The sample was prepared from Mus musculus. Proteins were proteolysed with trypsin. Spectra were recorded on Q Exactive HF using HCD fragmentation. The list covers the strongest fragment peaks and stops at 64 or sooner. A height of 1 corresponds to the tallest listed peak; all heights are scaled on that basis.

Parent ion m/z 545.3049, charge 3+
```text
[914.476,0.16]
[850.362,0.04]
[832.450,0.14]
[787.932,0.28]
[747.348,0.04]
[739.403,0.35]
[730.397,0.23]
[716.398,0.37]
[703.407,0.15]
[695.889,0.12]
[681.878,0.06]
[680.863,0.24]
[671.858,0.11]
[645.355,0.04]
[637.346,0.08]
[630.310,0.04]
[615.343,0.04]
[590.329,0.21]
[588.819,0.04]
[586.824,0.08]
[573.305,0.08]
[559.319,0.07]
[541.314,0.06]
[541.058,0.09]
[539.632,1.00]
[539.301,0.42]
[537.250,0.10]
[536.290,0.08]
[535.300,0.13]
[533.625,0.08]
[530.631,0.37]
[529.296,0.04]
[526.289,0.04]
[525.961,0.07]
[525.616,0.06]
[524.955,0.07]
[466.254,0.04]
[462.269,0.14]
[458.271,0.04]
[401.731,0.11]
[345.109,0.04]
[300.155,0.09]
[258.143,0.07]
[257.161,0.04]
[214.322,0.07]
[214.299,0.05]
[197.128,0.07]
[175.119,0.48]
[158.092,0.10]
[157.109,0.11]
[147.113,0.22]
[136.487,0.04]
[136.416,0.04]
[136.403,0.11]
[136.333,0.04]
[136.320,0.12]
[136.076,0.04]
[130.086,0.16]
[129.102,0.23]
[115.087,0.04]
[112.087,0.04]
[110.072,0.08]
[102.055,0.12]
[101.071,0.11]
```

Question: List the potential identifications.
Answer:
  RSTITSREIQTSVR - 0.99

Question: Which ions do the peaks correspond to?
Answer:
  175.119 y1
  462.269 y4
  590.329 y5
  703.407 y6
  832.450 y7
  588.819 y10++
  645.355 y11++
  695.889 y12++
  739.403 y13++
  458.271 b4
  559.319 b5
  401.731 b7++
  466.254 b8++
  586.824 b10++
  637.346 b11++
  680.863 b12++
  730.397 b13++
  157.109 y1-H2O
  158.092 y1-NH3
  257.161 y2-NH3
  573.305 y5-NH3
  529.296 y9-H2O++
  541.314 b5-H2O
  914.476 b8-NH3
  671.858 b12-H2O++
  539.301 p-H2O+++
  539.632 p-NH3+++
  101.071 Q immonium
  102.055 E immonium
  112.087 R-NH3 immonium